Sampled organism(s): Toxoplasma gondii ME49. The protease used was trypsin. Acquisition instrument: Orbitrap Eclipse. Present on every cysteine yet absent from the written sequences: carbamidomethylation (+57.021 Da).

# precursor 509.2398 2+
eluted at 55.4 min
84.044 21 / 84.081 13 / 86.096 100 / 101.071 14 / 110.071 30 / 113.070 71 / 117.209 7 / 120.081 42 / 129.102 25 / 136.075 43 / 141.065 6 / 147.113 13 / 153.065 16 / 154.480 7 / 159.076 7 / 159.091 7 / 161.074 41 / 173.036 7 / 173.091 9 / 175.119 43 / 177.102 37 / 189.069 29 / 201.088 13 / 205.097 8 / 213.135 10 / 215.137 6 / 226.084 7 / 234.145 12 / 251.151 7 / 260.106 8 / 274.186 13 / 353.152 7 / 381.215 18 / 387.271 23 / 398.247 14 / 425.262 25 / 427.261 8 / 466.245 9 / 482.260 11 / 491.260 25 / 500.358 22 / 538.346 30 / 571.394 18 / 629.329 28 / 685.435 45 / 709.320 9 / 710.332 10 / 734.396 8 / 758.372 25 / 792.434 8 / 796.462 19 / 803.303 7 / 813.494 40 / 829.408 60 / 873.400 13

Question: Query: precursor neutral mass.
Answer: Taking the proton mass 1.00728 off the m/z and then multiplying by 2 gives 1016.465 Da.

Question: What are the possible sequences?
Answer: GMAEFTFSK (prob. 99%)

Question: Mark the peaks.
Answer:
84.044: immonium E-H2O
84.081: immonium K-NH3
120.081: immonium F
129.102: y1-H2O
147.113: y1
161.074: a2
189.069: b2
234.145: y2
260.106: b3
381.215: y3
482.260: y4
629.329: y5
758.372: y6
829.408: y7

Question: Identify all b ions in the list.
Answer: b2 and b3.

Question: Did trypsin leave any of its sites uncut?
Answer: No missed sites.

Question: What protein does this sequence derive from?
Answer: Transmembrane protein (TGME49_289880, S8GHQ1), residues 1120 to 1128.